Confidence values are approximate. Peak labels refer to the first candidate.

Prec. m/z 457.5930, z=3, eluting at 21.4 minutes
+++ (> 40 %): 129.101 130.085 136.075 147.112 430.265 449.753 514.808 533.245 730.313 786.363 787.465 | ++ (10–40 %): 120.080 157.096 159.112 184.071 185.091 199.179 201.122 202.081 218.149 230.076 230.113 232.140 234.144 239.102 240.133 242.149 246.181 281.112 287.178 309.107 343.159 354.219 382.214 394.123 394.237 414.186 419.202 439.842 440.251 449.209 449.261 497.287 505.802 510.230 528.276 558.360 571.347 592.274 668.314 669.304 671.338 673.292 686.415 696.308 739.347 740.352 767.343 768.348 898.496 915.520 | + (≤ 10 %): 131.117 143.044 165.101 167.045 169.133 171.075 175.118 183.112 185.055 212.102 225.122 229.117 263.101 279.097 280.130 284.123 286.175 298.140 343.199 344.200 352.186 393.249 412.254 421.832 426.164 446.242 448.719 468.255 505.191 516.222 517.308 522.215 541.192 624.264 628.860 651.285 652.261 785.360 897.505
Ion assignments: 147.112: y1+ | 234.144: y2+ | 430.265: y4+ | 558.360: y5+ | 686.415: y6+ | 787.465: y7+ | 394.237: y7++ | 915.520: y8+ | 514.808: y9++ | 571.347: y10++ | 628.860: y11++ | 230.076: b2+ | 343.159: b3+ | 129.101: y1-H2O+ | 130.085: y1-NH3+ | 412.254: y4-H2O+ | 897.505: y8-H2O+ | 898.496: y8-NH3+ | 449.261: y8-H2O++ | 449.753: y8-NH3++ | 505.802: y9-H2O++ | 202.081: a2+
Suggested sequence: NDLIQTQKPVSK - confident
Molecular formula: C59H103N17O20; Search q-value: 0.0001; Protein's organism: Pisum sativum; Observed mass: 1369.757 Da; Order not shown by the fragments: P9-V10
Probably mixed in: RFDNYAK, charge 2, m/z 457.23; its peaks: 218.149: y2+ | 419.202: b3+ | 533.245: b4+ | 696.308: b5+ | 767.343: b6+

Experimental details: The origin of the sample is Lathyrus oleraceus. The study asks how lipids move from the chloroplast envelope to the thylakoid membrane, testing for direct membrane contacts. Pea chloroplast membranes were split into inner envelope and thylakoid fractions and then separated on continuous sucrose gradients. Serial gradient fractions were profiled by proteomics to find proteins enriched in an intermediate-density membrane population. The proteins underwent trypsin digestion. The data come from Orbitrap Eclipse.